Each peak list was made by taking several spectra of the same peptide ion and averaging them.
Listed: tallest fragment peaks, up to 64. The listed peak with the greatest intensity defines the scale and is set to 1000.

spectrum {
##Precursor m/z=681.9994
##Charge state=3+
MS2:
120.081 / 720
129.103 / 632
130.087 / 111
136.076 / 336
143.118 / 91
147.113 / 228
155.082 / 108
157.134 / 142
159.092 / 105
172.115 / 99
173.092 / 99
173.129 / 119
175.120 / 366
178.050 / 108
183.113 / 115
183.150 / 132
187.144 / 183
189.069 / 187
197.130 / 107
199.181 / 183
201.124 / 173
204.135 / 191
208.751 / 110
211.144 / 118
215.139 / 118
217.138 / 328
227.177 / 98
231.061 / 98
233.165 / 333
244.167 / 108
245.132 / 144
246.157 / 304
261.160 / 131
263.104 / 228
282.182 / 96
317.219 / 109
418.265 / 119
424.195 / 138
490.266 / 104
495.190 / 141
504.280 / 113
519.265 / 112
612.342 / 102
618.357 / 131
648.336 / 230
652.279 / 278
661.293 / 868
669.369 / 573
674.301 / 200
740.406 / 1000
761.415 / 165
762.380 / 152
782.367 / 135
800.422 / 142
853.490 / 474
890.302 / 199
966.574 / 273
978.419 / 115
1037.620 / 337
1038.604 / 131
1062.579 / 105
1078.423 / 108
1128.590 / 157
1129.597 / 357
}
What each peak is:
y1: 147.113
y2: 204.135
y3: 317.219
y4: 418.265
y6: 612.342
y7: 669.369
y8: 740.406
y9: 853.490
y10: 966.574
y11: 1037.620
b2: 189.069
b10: 1078.423
y1-H2O: 129.103
y1-NH3: 130.087
y4-NH3(2+): 201.124
b8-H2O: 890.302
Best candidate: MGMNDEETVALIAGGHTLGK [almost certain]
Mods: none
Bonds covered: 11 of 19
Species: Escherichia coli
Order taken from the database: M1-G2, M3-V9, G15-H16

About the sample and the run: Derived from Escherichia coli. The data were collected using HCD fragmentation.